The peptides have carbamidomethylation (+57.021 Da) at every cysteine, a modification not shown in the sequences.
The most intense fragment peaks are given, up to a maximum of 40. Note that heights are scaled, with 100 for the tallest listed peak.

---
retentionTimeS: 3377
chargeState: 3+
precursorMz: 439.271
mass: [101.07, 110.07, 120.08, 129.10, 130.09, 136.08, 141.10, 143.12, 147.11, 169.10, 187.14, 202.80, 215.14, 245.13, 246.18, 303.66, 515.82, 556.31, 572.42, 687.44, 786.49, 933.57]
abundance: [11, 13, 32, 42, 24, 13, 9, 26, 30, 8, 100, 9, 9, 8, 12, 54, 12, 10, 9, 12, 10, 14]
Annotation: 147.11 y1 +K, 246.18 y2 +V, 572.42 y5 +KVV, 687.44 y6 +D, 786.49 y7 +V, 933.57 y8 +F, 515.82 y9++ +P, 215.14 b2 +TI, 129.10 y1-H2O, 130.09 y1-NH3, 187.14 a2, 141.10 AP-CO internal, 169.10 AP internal, 245.13 PF internal, 120.08 imm F
Peptide call: TIAPFVDKVVVK (very strong)
Calculated monoisotopic mass: 1314.7911 Da
Matched intensity: 71%
Backbone bonds with an ion: 8 of 11
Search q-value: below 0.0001
Source protein: Putative transcriptional regulator MtlR (mtlR, Q02425)
Protein's organism: Streptococcus mutans
Precursor neutral mass: 1314.791 Da
Residues the ladder does not order: T1-I2, K8-V10

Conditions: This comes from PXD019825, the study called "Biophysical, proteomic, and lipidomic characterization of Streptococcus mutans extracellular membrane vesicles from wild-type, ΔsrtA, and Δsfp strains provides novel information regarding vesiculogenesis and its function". Species sampled: Streptococcus mutans serotype C. Recorded for this sample: material: cytoplasmic membrane; medium: Terleckyj defined medium; genotype: wild type. The peptides come from proteins digested with trypsin. Instrument: Q Exactive HF.